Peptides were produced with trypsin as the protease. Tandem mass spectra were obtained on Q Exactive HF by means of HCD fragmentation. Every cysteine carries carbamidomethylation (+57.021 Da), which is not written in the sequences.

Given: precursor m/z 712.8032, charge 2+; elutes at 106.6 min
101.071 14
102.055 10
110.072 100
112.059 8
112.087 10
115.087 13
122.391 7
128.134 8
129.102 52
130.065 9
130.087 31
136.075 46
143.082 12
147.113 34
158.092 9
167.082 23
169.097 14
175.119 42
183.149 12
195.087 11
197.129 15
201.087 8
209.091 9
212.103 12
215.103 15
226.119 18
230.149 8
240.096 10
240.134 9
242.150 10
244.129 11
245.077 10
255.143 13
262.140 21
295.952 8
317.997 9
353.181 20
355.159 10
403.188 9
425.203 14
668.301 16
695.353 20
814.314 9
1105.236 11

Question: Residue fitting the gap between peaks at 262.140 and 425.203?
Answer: Subtraction gives 163.063, which matches the residue mass of tyrosine (Y) (163.063).

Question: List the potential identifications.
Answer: [Gln->pyro-Glu]-QMVDYHGWYDK (high)

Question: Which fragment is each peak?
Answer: {"101.071": "imm. Q", "110.072": "imm. H", "129.102": "y(1)-H2O", "130.087": "y(1)-NH3", "136.075": "imm. Y", "147.113": "y(1)", "244.129": "y(2)-H2O", "262.140": "y(2)", "403.188": "y(6)²⁺", "425.203": "y(3)", "668.301": "y(5)", "814.314": "b(7)"}

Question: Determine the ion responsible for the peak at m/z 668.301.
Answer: Ion: y(5). m/z: 668.301. Corresponds to the last 5 residues (GWYDK), charge 1+.